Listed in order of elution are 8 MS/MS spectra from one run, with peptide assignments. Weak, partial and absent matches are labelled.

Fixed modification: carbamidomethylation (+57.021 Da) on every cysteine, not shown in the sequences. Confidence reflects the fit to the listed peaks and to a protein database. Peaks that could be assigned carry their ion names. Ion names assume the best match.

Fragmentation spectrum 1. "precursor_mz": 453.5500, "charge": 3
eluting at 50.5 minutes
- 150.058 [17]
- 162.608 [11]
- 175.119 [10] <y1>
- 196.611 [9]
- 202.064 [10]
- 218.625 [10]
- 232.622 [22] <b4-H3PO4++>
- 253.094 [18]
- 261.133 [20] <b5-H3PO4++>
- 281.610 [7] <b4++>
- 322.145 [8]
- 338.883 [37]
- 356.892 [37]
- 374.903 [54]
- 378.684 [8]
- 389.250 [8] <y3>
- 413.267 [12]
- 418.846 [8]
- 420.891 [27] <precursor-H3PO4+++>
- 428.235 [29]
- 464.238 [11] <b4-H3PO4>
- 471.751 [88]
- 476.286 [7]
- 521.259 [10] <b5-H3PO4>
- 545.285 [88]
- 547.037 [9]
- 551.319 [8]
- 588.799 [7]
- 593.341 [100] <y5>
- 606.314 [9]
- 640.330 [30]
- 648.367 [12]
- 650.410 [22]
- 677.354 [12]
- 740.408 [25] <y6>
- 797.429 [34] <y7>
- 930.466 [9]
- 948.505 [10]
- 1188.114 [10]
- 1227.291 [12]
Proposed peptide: RTS(+79.97)HGFGFTLR - 60%; alternatively RT(+79.97)SHGFGFTLR - 35%
Observed mass: 1357.628 Da

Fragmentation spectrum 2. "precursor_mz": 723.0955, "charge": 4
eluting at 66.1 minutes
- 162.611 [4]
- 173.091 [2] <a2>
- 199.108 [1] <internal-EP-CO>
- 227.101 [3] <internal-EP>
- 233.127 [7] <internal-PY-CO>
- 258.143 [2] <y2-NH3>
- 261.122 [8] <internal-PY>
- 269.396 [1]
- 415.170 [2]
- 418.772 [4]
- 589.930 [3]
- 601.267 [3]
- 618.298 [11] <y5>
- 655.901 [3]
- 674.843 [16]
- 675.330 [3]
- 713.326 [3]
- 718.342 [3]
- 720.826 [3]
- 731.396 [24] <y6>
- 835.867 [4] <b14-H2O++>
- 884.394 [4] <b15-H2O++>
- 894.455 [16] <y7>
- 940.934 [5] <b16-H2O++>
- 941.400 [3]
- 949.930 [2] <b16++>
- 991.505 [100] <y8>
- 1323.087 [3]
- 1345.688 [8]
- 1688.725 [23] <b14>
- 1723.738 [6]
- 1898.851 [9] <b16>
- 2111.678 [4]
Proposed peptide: EAMQHKDEKETMTEPLPYIEDVQK - 60%; alternatively anything else - 40%
Observed mass: 2888.353 Da

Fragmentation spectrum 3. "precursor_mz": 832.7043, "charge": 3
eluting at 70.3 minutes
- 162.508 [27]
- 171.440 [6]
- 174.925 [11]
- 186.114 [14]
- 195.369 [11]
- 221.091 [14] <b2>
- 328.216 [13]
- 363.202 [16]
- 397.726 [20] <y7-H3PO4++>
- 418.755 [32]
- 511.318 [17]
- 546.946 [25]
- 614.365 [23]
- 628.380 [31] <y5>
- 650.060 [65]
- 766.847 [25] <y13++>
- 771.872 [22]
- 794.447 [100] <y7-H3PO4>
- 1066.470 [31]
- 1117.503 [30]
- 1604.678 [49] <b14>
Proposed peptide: YGTDLWIDHSGCAQPS(+79.97)PVEKR - 60%; alternatively anything else - 40%
Observed mass: 2495.091 Da

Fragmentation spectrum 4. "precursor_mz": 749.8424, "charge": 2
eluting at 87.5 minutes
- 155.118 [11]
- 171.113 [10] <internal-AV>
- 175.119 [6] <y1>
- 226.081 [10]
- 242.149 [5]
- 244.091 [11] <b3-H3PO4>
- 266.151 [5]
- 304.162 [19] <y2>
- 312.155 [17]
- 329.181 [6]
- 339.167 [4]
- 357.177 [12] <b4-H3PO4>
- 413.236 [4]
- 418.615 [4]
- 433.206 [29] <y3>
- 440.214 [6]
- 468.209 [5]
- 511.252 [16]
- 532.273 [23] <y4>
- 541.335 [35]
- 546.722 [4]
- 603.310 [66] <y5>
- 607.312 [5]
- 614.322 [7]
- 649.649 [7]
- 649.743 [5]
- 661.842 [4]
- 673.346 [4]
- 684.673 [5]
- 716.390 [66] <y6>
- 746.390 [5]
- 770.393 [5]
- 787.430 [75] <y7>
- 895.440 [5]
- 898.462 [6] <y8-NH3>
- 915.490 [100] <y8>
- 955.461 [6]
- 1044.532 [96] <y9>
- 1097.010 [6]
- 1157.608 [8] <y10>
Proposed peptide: SS(+79.97)SIEQALAVEER - 40%; alternatively S(+79.97)SSIEQALAVEER - 35%; alternatively SSS(+79.97)IEQALAVEER - 20%
Observed mass: 1497.670 Da

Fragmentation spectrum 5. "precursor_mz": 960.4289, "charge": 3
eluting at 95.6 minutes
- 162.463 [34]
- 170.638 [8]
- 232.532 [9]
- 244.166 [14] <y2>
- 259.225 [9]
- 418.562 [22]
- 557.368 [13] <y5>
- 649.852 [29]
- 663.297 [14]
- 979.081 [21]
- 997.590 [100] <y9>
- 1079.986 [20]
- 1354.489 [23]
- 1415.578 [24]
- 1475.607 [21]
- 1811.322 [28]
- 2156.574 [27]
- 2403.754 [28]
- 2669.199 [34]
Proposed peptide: TCNAS(+79.97)CHNLNEATTNNPTEILLSPK - 20%; alternatively T(+79.97)CNASCHNLNEATTNNPTEILLSPK - 15%; alternatively TCNASCHNLNEAT(+79.97)TNNPTEILLSPK - 10%; alternatively TCNASCHNLNEATT(+79.97)NNPTEILLSPK - 10%; alternatively anything else - 45%
Observed mass: 2878.265 Da

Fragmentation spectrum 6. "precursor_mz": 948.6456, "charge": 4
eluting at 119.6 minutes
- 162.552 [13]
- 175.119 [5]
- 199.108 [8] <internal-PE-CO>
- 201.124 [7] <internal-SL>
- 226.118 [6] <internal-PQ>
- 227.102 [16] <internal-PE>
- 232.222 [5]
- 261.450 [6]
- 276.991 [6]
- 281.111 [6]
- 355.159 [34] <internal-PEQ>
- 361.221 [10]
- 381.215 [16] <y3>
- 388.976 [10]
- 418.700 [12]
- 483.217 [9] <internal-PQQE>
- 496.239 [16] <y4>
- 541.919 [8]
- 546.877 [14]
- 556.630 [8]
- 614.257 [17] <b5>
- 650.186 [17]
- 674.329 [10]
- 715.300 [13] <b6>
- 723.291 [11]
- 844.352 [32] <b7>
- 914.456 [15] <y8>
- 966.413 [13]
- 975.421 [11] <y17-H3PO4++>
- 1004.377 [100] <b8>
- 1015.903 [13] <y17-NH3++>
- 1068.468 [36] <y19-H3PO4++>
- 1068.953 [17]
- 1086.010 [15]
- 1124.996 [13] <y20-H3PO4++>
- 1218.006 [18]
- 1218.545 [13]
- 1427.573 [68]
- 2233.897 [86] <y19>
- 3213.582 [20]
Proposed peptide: MPQQETECPEQSLSVECGQES(+79.97)PEHSFALDFSK - 85%; alternatively anything else - 15%
Molecular formula: C155H236N41O62PS3; Matched intensity: 59%; Cleavages seen: 8 of 31; Observed mass: 3790.553 Da

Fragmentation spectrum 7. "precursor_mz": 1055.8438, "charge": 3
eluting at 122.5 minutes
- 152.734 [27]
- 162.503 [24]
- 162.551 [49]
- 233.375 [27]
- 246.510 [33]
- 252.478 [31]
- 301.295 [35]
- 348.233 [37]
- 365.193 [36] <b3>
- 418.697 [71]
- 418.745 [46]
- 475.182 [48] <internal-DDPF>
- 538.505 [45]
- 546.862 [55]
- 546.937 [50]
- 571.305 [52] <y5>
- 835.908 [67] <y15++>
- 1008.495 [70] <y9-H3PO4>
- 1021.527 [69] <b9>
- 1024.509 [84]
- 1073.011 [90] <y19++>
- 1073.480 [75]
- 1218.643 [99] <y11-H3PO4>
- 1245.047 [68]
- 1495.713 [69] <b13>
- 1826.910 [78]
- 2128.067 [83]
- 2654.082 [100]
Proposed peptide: INHTVILDDPFDDPSGLPIPDRS(+79.97)PEPTK - 55%; alternatively anything else - 45%
Observed mass: 3164.510 Da

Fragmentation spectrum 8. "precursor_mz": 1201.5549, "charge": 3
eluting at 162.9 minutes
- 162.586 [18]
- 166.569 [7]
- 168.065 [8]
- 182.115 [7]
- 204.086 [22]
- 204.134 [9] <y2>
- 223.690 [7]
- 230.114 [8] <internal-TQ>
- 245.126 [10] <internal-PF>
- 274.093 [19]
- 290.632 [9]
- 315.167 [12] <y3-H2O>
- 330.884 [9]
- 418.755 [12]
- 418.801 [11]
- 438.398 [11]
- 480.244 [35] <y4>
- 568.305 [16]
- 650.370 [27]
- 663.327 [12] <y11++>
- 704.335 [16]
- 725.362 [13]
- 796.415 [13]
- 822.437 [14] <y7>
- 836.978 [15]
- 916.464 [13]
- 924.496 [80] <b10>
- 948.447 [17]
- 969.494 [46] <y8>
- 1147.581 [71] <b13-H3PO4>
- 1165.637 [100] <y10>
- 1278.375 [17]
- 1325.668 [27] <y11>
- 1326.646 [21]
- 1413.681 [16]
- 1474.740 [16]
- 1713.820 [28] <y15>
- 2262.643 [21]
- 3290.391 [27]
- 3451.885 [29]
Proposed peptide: KAPFPGPTGAPGS(+79.97)PGTTQCGPFSCPVFTQLFEGK - 80%; alternatively KAPFPGPTGAPGSPGTT(+79.97)QCGPFSCPVFTQLFEGK - 5%; alternatively anything else - 15%
Observed mass: 3601.643 Da

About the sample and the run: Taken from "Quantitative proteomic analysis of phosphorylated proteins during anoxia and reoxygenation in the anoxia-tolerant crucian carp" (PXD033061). Derived from Carassius carassius. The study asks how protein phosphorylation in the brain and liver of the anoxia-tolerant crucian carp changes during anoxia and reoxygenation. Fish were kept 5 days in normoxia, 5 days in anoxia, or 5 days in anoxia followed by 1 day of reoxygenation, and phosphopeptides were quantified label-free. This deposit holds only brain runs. The sample: material: brain; extract: phosphopeptides (TiO2 enrichment). Protease used: trypsin. The instrument was Q Exactive.